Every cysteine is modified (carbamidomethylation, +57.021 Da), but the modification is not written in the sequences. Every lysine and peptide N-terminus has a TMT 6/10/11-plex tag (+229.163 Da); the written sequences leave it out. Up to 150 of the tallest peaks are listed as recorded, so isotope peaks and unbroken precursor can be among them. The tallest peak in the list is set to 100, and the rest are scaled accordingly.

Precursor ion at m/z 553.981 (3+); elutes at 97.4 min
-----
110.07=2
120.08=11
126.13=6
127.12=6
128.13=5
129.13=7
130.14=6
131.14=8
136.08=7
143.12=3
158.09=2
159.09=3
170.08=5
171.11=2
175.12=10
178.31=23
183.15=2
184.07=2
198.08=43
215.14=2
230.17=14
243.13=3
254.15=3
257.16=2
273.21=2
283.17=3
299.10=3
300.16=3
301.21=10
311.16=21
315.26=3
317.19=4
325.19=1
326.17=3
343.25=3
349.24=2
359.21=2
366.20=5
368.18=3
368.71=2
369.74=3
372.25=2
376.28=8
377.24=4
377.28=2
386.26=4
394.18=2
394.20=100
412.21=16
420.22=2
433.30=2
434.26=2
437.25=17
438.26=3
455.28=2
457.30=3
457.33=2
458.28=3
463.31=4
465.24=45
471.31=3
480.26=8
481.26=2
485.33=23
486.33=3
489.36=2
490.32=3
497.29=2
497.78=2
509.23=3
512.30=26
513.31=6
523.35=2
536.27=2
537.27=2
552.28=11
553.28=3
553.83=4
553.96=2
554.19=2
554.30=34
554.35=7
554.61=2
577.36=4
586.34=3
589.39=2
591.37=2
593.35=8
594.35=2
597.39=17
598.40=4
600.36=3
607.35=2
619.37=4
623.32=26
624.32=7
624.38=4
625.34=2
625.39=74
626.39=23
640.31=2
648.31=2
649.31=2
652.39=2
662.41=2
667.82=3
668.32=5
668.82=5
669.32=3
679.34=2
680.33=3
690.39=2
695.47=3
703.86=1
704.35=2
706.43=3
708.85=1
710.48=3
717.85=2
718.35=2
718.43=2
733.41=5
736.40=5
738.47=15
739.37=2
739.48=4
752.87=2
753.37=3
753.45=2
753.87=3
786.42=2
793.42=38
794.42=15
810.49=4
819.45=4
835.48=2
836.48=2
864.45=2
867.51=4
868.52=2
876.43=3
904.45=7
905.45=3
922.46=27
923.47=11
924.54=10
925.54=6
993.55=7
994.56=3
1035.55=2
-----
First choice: APGGLIEGIADYVR (high)
PTMs: only the fixed ones; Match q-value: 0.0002; Residues whose order the peaks leave open: P2-G3, Y12-V13
What each peak is:
- 175.12: y1
- 437.25: y3
- 552.28: y4
- 623.32: y5
- 736.40: y6
- 793.42: y7
- 922.46: y8
- 1035.55: y9
- 301.21: b1
- 455.28: b3
- 512.30: b4
- 625.39: b5
- 738.47: b6
- 867.51: b7
- 924.54: b8
- 158.09: y1-17
- 257.16: y2-17
- 420.22: y3-17
- 904.45: y8-18
- 273.21: a1
- 597.39: a5
- 710.48: a6
- 300.16: internal-IEG
- 325.19: internal-PGGL
- 136.08: Imm-Y
- 230.17: cleaved tag
- 126.13: tag reporter
- 127.12: tag reporter
- 128.13: tag reporter
- 129.13: tag reporter
- 130.14: tag reporter
- 131.14: tag reporter
- 438.26: y3+i
- 513.31: b4+i
- 553.28: y4+i
- 598.40: a5+i
- 624.32: y5+i
- 626.39: b5+i
- 739.48: b6+i
- 794.42: y7+i
- 868.52: b7+i
- 905.45: y8-18+i
- 923.47: y8+i
- 925.54: b8+i

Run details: The sample comes from Arabidopsis thaliana. The sample: strain: Col-4; material: seedlings; genotype: wild type; medium: half-strength Murashige and Skoog, 1% sucrose, agar; fraction: 5. For digestion, trypsin was used. Fragmentation: HCD; instrument: Orbitrap Fusion Lumos.